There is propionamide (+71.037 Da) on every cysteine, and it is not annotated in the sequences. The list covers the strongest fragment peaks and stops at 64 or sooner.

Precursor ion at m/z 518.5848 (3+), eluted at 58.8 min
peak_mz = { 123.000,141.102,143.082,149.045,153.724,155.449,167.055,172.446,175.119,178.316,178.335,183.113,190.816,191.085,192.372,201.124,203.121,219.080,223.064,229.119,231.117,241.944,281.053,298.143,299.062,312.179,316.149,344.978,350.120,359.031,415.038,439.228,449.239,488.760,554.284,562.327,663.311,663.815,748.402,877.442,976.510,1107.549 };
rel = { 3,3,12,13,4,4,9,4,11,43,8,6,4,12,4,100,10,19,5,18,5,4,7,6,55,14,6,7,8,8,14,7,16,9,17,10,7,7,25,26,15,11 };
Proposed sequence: DLSMMVEWLHHR
Match confidence: 0.99
Modifications: none
Chemical formula: C68H104N20O18S2
Precursor error: +3.0 ppm
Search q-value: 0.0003
Residues whose order the peaks leave open: D1-L2
Fragment matches: 175.119 y1; 191.085 internal SM-CO; 201.124 a2; 203.121 internal MV-CO; 219.080 internal SM; 229.119 b2; 231.117 internal MV; 298.143 b3-H2O; 312.179 y2; 316.149 b3; 350.120 internal SMM; 439.228 y6^2+; 449.239 y3; 488.760 y7^2+; 554.284 y8^2+; 562.327 y4; 663.311 y10^2+; 663.815 y10^2+ 13C; 748.402 y5; 877.442 y6; 976.510 y7; 1107.549 y8

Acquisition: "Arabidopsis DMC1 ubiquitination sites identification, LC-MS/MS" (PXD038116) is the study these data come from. The digesting enzyme was trypsin. Acquisition instrument: Orbitrap Fusion Lumos.